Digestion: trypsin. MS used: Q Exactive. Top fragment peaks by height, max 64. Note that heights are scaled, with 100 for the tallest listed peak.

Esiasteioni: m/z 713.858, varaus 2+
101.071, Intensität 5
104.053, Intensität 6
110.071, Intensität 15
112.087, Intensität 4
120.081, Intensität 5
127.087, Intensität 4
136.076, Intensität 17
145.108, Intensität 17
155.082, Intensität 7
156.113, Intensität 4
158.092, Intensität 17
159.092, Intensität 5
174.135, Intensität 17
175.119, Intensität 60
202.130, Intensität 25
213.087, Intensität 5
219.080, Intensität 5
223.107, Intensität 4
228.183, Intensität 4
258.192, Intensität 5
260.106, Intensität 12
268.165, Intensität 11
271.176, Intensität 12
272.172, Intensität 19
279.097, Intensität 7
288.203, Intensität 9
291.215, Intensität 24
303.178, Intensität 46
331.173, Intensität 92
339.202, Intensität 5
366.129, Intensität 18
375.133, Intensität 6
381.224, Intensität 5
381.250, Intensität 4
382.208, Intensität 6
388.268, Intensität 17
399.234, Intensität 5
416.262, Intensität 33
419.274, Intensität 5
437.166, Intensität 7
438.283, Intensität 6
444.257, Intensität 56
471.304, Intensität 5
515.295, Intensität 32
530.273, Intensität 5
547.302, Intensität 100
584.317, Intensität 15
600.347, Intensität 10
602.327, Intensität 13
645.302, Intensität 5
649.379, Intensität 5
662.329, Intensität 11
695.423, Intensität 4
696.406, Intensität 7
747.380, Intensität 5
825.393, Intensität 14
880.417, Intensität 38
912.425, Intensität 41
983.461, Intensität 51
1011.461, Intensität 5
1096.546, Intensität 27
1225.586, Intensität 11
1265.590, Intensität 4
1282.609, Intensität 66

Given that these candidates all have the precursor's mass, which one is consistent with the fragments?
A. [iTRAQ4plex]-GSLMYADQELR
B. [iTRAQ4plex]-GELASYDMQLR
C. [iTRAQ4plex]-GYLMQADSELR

Candidate B. b and y ions matched in the spectrum: 4 for A, 17 for B and 4 for C.

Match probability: 99%
Peak identities: 101.071 is Imm-Q; 104.053 is Imm-M; 112.087 is Imm-R-NH3; 136.076 is Imm-Y; 145.108 is tag ion; 158.092 is y1-NH3; 174.135 is a1; 175.119 is y1; 202.130 is b1; 260.106 is internal MQ; 271.176 is y2-NH3; 279.097 is internal YD; 288.203 is y2; 303.178 is a2; 331.173 is b2; 366.129 is internal SYD; 375.133 is internal DMQ; 399.234 is y3-NH3; 416.262 is y3; 437.166 is internal ASYD; 444.257 is b3; 515.295 is b4; 530.273 is y4-NH3; 547.302 is y4; 584.317 is b5-H2O; 602.327 is b5; 645.302 is y5-NH3; 662.329 is y5; 747.380 is b6-H2O; 825.393 is y6; 880.417 is b7; 912.425 is y7; 983.461 is y8; 1011.461 is b8; 1096.546 is y9; 1225.586 is y10